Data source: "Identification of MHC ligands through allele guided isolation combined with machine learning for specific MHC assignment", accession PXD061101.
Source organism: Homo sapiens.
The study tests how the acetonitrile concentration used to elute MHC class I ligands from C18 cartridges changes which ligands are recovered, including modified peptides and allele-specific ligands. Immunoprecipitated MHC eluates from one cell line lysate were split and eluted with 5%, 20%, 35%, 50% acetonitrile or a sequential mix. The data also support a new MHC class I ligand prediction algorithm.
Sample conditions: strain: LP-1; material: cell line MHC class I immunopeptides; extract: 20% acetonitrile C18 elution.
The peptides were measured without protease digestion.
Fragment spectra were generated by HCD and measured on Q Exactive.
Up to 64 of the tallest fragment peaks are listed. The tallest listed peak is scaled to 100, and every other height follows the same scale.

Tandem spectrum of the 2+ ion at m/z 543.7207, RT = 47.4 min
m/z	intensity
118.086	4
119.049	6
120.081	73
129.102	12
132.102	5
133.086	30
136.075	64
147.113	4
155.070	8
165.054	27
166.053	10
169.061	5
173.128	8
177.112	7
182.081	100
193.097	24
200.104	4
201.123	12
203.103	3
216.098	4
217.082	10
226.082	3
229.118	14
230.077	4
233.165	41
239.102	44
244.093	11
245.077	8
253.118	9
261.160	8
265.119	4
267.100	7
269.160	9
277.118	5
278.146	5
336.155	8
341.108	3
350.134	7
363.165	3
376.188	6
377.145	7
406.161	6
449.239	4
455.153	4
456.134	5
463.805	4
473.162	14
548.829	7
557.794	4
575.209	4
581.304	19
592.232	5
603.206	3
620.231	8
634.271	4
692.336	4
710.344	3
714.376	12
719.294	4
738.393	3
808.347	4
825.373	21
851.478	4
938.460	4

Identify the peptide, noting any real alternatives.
{"NENDFVEGY": "99%"}

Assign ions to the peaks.
imm F 120.08
imm Y 136.08
y1 182.08
VE-CO internal 201.12
a2 216.10
b2-H2O 226.08
VE internal 229.12
ND internal 230.08
y2 239.10
b2 244.09
b3-NH3 341.11
y3-H2O 350.13
FVE internal 376.19
NDF internal 377.15
b4-H2O 455.15
b4-NH3 456.13
b4 473.16
a5 592.23
b5-NH3 603.21
b5 620.23
b6 719.29

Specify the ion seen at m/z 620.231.
The peak at m/z 620.231 belongs to b5, i.e. the first 5 residues (NENDF), charge 1+.